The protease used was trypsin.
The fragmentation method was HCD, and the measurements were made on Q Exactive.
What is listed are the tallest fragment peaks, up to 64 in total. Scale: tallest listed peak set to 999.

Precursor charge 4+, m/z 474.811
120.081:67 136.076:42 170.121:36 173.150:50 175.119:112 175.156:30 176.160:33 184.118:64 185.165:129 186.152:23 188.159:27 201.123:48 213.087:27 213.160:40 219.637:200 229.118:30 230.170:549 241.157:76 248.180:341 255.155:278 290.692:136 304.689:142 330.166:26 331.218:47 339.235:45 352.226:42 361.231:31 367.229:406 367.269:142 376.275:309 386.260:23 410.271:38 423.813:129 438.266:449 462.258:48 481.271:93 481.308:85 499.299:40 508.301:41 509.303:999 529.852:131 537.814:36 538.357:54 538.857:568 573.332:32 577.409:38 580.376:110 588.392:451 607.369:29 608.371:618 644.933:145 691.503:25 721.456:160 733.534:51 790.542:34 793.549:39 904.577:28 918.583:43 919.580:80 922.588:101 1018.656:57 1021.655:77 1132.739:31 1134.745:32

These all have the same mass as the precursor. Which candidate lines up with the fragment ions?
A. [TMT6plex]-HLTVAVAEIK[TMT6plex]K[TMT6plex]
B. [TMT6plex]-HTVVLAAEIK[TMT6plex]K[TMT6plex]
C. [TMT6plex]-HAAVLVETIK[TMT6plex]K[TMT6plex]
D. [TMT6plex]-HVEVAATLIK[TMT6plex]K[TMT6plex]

Answer: C
b and y ions matched in the spectrum: 6 for A, 6 for B, 17 for C and 6 for D.

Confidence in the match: very strong
Assignments:
184.118,b1^2
185.165,internal VL-CO
201.123,internal VE-CO
213.160,internal VL
219.637,b2^2
229.118,internal VE
230.170,whole tag
255.155,b3^2
304.689,b4^2
330.166,internal VET
339.235,a1
352.226,b5-H2O^2
361.231,b5^2
367.229,b1
367.269,y2^2
376.275,y1
410.271,a2
423.813,y3^2
438.266,b2
481.308,a3
509.303,b3
529.852,y5-H2O^2
538.857,y5^2
580.376,a4
588.392,y6^2
608.371,b4
644.933,y7^2
721.456,b5
733.534,y2